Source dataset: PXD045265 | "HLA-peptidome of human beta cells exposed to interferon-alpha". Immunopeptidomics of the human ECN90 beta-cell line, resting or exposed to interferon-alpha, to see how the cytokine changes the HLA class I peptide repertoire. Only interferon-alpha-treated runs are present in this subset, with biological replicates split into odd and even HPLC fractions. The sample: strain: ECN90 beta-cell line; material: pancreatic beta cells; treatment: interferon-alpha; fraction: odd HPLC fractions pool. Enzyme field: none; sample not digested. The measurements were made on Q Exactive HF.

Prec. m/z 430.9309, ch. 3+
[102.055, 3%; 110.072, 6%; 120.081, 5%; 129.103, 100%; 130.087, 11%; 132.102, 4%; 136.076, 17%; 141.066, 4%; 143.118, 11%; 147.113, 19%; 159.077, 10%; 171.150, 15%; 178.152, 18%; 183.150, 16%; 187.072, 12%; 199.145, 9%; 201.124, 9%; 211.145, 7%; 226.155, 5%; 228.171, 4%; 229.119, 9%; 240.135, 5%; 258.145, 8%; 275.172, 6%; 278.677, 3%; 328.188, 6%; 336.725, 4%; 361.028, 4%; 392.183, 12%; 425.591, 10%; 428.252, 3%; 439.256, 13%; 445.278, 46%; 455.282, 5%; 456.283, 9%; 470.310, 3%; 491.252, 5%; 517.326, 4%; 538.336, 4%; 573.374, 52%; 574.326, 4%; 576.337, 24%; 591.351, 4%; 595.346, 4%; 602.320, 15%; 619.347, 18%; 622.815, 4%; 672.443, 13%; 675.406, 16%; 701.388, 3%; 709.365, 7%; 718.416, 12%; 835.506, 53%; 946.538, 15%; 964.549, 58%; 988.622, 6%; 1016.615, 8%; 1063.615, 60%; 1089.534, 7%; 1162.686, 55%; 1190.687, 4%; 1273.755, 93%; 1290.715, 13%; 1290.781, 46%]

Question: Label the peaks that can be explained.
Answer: 147.11: y1+ +K, 275.17: y2+ +Q, 445.28: y4+ +GL, 573.37: y5+ +K, 672.44: y6+ +V, 336.73: y6++, 835.51: y7+ +Y, 964.55: y8+ +E, 1063.62: y9+ +V, 1162.69: y10+ +V, 228.17: b2+ +KV, 456.28: b4+ +VE, 619.35: b5+ +Y, 718.42: b6+ +V, 1016.62: b9+ +KGL, 129.10: y1-H2O+, 130.09: y1-NH3+, 258.15: y2-NH3+, 428.25: y4-NH3+, 278.68: y5-NH3++, 946.54: y8-H2O+, 211.15: b2-NH3+, 439.26: b4-NH3+, 602.32: b5-NH3+, 701.39: b6-NH3+, 591.35: a5+, 988.62: a9+, 1290.78: precursor+, 171.15: VV-CO internal, 199.15: VV internal, 201.12: VE-CO internal, 229.12: VE internal, 328.19: VVE internal, 392.18: VEY internal, 491.25: VVEY internal, 102.06: imm(E), 136.08: imm(Y)

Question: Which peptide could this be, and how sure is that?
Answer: KVVEYVKGLQK
Confidence: 0.99